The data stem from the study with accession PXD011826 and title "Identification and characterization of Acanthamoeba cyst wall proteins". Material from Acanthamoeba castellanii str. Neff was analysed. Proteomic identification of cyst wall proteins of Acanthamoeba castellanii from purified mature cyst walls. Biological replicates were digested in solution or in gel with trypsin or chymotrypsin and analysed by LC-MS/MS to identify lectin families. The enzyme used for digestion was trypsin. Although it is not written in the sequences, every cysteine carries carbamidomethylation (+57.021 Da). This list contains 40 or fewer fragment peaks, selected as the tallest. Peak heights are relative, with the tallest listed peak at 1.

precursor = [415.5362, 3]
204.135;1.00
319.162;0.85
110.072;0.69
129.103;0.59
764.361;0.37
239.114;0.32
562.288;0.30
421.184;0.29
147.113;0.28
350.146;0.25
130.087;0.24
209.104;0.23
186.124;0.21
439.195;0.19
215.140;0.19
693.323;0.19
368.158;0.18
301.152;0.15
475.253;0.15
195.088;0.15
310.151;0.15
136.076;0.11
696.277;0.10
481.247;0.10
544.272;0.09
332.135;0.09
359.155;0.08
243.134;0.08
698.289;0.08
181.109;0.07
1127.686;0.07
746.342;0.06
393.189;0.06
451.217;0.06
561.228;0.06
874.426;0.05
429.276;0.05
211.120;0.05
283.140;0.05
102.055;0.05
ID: IETHAMSGVN(+0.98)GK, probability 0.99
Molecular formula: C51H85N15O19S
Calculated monoisotopic mass: 1243.5867 Da
Explained intensity: 86%
Cleavages seen: 9 of 11
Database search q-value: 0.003
Protein: Peptidase S8 and S53 subtilisin kexin sedolisin, putative (ACA1_223330, L8GSQ9)
Location: 142-153
Organism: Acanthamoeba castellanii
Neutral mass: 1243.587 Da
Order not fixed by the main ion series: I1-E2, G8-V9
Labelled peaks: y1 (147.113); y2 (204.135); y3 (319.162); y5 (475.253); y6 (562.288); y7 (693.323); y8 (764.361); y9 2+ (451.217); b2 (243.134); b4 (481.247); y1-H2O (129.103); y1-NH3 (130.087); y2-H2O (186.124); y3-H2O (301.152); y6-H2O (544.272); y8-H2O (746.342); a2 (215.140); int(HA-CO) (181.109); int(HA) (209.104); int(TH-CO) (211.120); int(TH) (239.114); int(THA) (310.151); int(ETH-H2O) (350.146); int(SGVN(+0.98)) (359.155); int(ETH) (368.158); int(ETHA) (439.195); imm. E (102.055); imm. H (110.072)